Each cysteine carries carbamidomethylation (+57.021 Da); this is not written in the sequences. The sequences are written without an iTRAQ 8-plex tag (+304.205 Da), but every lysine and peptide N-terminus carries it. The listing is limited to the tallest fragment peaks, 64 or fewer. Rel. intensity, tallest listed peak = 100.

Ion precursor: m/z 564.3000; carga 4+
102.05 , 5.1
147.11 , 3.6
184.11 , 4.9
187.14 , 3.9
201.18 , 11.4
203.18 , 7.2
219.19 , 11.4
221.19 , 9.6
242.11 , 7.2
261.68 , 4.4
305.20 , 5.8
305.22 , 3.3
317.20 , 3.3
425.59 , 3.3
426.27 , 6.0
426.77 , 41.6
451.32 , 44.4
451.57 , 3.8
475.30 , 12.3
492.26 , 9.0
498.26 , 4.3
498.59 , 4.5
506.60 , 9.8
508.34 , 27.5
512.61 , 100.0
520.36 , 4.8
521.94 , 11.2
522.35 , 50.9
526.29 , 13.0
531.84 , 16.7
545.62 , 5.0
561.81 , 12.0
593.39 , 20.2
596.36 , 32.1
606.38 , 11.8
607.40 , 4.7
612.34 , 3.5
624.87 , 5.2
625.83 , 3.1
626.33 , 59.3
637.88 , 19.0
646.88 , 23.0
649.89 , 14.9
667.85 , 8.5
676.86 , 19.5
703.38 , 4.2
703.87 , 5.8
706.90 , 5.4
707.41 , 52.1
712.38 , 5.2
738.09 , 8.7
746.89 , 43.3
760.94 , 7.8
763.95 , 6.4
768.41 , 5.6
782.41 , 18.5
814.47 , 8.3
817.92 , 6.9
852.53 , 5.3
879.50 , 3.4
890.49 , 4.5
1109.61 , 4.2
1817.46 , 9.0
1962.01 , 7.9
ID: NRDTFLAETAS[Phospho]AAAK
Confidence: 0.90
Lower-ranked matches: NRDTFLAET[Phospho]ASAAAK [0.10]
Mods: phosphorylation on S11 | Calculated mass: 2253.1616 Da | Observed mass: 2253.171 Da | Residues whose order the peaks leave open: N1-L6, S11-A12
Peak identities (top candidate):
| m/z | ion |
|---|---|
| 102.05 | imm. E |
| 261.68 | y2^2 |
| 305.22 | tag ion |
| 451.32 | y1 |
| 522.35 | y2 |
| 526.29 | b6^2 |
| 561.81 | b7^2 |
| 593.39 | y3 |
| 626.33 | b8^2 |
| 667.85 | b9-H2O^2 |
| 676.86 | b9^2 |
| 712.38 | b10^2 |
| 746.89 | b11-H3PO4^2 |
| 782.41 | b12-H3PO4^2 |
| 817.92 | b13-H3PO4^2 |

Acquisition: Organism of origin: Phaeodactylum tricornutum. Sample conditions: material: cells; fraction: fraction 1. Source instrument: LTQ Orbitrap Velos.